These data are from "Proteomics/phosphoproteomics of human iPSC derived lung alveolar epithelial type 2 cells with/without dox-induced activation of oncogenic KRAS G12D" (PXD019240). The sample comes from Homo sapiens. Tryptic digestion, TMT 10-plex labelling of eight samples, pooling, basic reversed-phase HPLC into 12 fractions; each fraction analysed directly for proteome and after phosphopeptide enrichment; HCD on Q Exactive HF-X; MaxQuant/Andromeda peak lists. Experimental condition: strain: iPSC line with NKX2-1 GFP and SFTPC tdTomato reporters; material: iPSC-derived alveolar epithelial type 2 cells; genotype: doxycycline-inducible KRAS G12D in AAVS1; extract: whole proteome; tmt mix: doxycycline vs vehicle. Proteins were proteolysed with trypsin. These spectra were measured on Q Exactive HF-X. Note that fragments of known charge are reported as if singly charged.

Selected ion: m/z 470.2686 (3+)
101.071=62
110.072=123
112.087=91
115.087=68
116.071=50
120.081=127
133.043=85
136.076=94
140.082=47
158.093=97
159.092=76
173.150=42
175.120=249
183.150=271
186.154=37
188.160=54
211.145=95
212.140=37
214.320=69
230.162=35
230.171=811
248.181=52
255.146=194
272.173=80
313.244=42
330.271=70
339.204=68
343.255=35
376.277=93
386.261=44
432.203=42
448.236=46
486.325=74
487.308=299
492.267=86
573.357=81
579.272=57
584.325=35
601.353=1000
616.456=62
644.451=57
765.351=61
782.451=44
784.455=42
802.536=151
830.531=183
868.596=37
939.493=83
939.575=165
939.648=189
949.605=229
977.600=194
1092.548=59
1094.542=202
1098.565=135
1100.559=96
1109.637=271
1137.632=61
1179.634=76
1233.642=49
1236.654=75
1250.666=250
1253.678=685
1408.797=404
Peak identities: imm. R-NH3 = 112.087 | imm. F = 120.081 | imm. C(cam) = 133.043 | y1-NH3 = 158.093 | imm. W = 159.092 | y1 = 175.120 | intact tag = 230.171 | y2-NH3 = 255.146 | y2 = 272.173 | y3 = 432.203 | y4 = 579.272 | a2 = 616.456 | b2 = 644.451 | y5 = 765.351 | a3 = 802.536 | b3 = 830.531 | a4 = 949.605 | b4 = 977.600 | a5 = 1109.637 | b5 = 1137.632 | p = 1408.797
Putative peptide: [TMT6plex]-GK[TMT6plex]WFC[Carbamidomethyl]PR, probability 99%
Precursor error: -0.8 ppm
Intensity explained: 40%
Precursor neutral mass: 1407.784 Da